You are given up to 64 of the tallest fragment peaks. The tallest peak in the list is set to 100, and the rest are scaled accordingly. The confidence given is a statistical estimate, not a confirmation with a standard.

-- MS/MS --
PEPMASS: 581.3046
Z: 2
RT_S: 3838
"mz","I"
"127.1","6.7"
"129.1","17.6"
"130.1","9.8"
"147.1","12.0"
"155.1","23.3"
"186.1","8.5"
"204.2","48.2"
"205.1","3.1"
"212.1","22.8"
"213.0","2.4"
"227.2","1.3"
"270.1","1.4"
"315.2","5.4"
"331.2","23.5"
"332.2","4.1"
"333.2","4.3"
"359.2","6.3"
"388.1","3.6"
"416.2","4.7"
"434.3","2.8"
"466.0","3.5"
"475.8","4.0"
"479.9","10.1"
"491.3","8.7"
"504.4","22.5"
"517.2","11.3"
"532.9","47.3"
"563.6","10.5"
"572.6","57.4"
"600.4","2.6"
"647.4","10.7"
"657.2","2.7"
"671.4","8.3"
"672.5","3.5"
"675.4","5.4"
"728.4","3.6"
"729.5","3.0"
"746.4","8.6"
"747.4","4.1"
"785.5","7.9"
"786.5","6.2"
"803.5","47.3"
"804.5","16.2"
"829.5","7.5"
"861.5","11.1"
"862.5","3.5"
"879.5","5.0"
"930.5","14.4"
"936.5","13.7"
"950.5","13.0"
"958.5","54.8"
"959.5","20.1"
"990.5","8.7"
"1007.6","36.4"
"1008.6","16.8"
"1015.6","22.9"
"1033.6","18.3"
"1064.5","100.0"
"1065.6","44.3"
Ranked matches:
1. PGGFGVRGTEGK 99%
Formula: C50H80N16O16 | Calculated mass: 1160.5938 Da | Error: +0.7 ppm | Intensity explained: 86% | Backbone bonds with an ion: 11 of 11 | Source protein: CTP synthase 1 (CTPS1, P17812) | Residues: 370-381 | Observed mass: 1160.595 Da
Explained peaks:
a2	127.1
y1-H2O	129.1
y1	147.1
b2	155.1
y2-H2O	186.1
y2	204.2
b3	212.1
a4	331.2
y3	333.2
b4	359.2
a5	388.1
b5	416.2
y4	434.3
y9++	475.8
b10++	479.9
y5	491.3
y10++	504.4
y11++	532.9
precursor-H2O++	572.6
y6	647.4
b7	671.4
b7 isotope	672.5
y7	746.4
y7 isotope	747.4
y8-H2O	785.5
y8	803.5
y8 isotope	804.5
b9	829.5
a10	930.5
y9	950.5
b10	958.5
b10 isotope	959.5
y10-NH3	990.5
y10	1007.6
y10 isotope	1008.6
b11	1015.6
y11	1064.5
y11 isotope	1065.6

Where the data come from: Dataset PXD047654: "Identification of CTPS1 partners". Sample source (organism): Homo sapiens. Recorded for this sample: strain: HEK293T; material: cells; extract: GFP-Trap immunoprecipitate, on-bead tryptic digest. The peptides result from digestion with trypsin. Acquisition: HCD on Orbitrap Fusion. Fragments were measured at unit resolution, so match them within 0.5 m/z.